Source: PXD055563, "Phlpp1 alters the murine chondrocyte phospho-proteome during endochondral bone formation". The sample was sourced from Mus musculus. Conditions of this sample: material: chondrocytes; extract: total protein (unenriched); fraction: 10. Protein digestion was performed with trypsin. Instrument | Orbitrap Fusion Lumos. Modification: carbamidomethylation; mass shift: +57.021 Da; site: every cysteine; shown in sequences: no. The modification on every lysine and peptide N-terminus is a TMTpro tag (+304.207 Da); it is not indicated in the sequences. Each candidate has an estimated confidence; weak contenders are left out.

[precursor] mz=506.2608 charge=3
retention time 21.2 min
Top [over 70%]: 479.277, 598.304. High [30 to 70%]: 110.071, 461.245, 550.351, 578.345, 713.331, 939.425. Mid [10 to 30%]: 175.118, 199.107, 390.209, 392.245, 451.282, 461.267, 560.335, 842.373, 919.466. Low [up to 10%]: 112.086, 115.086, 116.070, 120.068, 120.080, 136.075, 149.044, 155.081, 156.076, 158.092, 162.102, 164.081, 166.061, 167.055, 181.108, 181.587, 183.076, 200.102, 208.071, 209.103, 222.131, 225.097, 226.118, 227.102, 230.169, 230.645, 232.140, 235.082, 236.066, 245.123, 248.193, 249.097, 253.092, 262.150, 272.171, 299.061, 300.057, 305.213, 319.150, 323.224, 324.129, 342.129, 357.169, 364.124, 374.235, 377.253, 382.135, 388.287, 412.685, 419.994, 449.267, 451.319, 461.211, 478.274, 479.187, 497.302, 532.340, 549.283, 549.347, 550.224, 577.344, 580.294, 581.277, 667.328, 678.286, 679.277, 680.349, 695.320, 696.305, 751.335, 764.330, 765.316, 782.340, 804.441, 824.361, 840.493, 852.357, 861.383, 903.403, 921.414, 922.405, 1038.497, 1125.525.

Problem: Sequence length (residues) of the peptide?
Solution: 11 residues in total.

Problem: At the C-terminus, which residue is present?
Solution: R (arginine).

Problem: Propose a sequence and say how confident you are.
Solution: SSVPEN(+0.98)HAQSR (prob. 99%)

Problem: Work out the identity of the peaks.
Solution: 110.07 [imm H] | 112.09 [imm R-NH3] | 158.09 [y1-NH3] | 175.12 [y1] | 181.11 [internal HA-CO] | 199.11 [internal PE-CO] | 200.10 [internal AQ] | 209.10 [internal HA] | 225.10 [internal N(+0.98)H-CO] | 227.10 [internal PE] | 245.12 [y2-NH3] | 253.09 [internal N(+0.98)H] | 262.15 [y2] | 305.21 [intact tag] | 324.13 [internal N(+0.98)HA] | 342.13 [internal PEN(+0.98)] | 357.17 [y6²⁺] | 364.12 [internal EN(+0.98)H-H2O] | 382.14 [internal EN(+0.98)H] | 390.21 [y3] | 392.25 [b1] | 412.69 [y7-H2O²⁺] | 451.28 [a2] | 461.21 [y8-H2O²⁺] | 461.25 [y4] | 461.27 [b2-H2O] | 479.19 [internal PEN(+0.98)H] | 479.28 [b2] | 550.22 [internal PEN(+0.98)HA] | 550.35 [a3] | 560.34 [b3-H2O] | 578.35 [b3] | 580.29 [y5-H2O] | 581.28 [y5-NH3] | 598.30 [y5] | 678.29 [internal PEN(+0.98)HAQ] | 695.32 [y6-H2O] | 696.31 [y6-NH3] | 713.33 [y6] | 804.44 [b5] | 824.36 [y7-H2O] | 842.37 [y7] | 919.47 [b6] | 921.41 [y8-H2O] | 922.41 [y8-NH3] | 939.43 [y8] | 1038.50 [y9] | 1125.53 [y10]

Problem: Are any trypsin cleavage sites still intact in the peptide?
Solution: Zero.

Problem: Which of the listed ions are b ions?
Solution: b1, b2, b3, b5 and b6.

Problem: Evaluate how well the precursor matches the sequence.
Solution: From the calculated m/z, 506.2607, an error of +0.2 ppm follows.